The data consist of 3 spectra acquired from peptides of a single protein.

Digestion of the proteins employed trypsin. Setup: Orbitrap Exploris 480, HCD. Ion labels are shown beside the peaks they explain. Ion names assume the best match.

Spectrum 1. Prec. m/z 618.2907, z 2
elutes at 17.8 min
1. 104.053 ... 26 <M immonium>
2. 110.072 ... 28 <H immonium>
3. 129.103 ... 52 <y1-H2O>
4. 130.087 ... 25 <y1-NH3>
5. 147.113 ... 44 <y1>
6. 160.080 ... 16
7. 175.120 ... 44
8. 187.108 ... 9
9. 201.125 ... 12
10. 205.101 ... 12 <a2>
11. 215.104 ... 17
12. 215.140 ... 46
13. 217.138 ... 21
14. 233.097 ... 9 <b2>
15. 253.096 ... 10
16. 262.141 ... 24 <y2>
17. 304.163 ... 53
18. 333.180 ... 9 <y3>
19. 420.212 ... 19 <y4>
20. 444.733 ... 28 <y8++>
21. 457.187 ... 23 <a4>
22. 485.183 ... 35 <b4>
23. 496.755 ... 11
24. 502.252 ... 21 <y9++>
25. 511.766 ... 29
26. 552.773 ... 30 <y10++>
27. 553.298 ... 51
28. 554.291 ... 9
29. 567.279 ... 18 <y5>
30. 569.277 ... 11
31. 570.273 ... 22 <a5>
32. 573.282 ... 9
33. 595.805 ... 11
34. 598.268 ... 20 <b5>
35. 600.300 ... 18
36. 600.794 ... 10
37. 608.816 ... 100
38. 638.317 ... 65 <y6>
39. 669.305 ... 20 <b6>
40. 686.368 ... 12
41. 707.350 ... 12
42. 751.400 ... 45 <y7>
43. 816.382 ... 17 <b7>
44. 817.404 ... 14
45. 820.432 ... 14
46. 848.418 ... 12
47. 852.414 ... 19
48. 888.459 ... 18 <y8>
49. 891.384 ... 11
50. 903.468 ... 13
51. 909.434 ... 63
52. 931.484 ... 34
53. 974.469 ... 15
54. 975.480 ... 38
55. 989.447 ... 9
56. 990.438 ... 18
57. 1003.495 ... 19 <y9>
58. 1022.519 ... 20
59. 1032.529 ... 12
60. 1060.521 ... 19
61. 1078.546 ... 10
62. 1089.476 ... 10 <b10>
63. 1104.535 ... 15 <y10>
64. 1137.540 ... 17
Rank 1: MTDHIAFSADK (secure)

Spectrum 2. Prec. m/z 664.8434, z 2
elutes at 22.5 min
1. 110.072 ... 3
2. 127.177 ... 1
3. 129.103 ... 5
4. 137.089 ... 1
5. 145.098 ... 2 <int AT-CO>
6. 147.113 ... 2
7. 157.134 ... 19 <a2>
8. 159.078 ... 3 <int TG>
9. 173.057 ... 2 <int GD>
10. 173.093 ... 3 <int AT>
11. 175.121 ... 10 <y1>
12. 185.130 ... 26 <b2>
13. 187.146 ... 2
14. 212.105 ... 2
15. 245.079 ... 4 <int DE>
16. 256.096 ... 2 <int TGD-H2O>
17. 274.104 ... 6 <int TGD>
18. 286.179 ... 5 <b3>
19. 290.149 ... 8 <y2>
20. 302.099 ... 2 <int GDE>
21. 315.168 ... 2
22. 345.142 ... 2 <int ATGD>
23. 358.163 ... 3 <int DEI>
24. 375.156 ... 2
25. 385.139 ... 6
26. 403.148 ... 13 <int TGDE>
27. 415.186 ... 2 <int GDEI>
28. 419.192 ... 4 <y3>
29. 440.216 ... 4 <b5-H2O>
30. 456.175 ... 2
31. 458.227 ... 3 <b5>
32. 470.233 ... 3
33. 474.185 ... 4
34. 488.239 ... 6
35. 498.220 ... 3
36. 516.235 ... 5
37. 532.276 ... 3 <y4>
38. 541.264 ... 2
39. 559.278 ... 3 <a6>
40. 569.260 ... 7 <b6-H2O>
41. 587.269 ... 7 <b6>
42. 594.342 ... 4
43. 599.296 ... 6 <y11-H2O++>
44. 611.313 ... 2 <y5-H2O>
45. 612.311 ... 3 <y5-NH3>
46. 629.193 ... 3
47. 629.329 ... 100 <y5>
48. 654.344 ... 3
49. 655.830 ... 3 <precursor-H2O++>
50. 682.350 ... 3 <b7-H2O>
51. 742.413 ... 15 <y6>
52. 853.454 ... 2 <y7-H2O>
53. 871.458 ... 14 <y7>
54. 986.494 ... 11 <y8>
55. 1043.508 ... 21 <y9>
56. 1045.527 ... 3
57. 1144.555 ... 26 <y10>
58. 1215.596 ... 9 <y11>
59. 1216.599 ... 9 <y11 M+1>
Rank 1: IATGDEIPIEDR (secure)

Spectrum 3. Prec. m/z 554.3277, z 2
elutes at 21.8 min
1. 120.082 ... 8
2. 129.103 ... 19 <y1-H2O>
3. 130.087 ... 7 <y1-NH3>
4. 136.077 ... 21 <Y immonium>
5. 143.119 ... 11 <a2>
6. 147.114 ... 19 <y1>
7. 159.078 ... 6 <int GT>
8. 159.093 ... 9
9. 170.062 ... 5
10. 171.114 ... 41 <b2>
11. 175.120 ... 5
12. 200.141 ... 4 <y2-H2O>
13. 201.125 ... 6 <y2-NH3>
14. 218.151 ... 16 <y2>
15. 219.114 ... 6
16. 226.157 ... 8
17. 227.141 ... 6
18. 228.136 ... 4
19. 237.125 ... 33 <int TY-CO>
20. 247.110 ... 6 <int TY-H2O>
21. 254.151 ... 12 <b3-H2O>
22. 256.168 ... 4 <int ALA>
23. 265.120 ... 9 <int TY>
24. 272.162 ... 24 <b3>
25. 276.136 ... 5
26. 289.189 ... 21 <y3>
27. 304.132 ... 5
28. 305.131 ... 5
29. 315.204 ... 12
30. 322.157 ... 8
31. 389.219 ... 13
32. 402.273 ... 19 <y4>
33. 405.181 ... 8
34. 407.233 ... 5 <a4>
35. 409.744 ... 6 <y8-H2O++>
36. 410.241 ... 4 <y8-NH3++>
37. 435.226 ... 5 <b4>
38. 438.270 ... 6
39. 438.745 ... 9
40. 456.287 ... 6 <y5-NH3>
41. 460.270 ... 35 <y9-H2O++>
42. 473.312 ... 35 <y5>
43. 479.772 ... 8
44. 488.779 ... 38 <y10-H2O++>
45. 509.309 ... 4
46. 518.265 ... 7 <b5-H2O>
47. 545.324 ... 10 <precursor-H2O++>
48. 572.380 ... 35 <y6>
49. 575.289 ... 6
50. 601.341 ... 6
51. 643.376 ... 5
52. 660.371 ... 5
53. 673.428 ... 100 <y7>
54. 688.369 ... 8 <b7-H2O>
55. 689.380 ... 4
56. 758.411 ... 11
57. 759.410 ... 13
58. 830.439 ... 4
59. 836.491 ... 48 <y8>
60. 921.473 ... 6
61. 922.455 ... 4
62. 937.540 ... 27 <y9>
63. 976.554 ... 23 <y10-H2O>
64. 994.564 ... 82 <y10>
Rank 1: IGTYTVALAAK (secure)

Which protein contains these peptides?
Methylthioribose-1-phosphate isomerase (mtnA, A0A4P6HIL0, Solidesulfovibrio carbinolicus).

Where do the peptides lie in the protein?
MTDHIAFSADK (1-11), IGTYTVALAAK (249-259), IATGDEIPIEDR (278-289).

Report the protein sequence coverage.
Residue count: 34 covered of 347 total (10%).